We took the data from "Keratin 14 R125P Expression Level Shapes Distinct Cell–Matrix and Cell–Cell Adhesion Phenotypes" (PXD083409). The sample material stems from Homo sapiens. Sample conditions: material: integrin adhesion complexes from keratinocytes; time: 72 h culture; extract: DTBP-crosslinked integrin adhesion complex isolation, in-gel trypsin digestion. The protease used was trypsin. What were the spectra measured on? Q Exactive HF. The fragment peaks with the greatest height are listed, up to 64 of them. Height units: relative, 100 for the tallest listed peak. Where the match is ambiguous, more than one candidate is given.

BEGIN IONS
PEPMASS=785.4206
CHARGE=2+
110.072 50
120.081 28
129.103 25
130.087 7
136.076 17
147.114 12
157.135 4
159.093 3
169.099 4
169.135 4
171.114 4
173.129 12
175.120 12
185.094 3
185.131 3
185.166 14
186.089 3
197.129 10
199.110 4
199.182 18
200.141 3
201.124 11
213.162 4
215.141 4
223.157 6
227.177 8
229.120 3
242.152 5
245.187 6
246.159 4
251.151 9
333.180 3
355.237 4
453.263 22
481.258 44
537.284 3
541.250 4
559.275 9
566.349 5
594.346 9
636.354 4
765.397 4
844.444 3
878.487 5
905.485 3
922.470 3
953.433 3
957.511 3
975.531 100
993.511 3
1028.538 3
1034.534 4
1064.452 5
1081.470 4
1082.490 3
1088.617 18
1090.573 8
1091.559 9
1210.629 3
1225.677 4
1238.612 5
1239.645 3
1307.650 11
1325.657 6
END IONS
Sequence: LIQAIDHNEGFSLI, probability 99%
Elemental formula: C71H112N18O22 | Monoisotopic mass: 1568.8199 Da | Mass error: +4.3 ppm | Intensity explained: 24% | Bonds covered: 6 of 13 | Source protein: Probable E3 ubiquitin-protein ligase HERC4 (HERC4, Q5GLZ8) | Protein's organism: Homo sapiens | Observed mass: 1568.827 Da
Marked peaks:
245.19 y2
227.18 b2
355.24 b3
905.49 b8
1034.53 b9
1091.56 b10
1325.66 b12
1307.65 b12-H2O
199.18 a2
110.07 imm H
120.08 imm F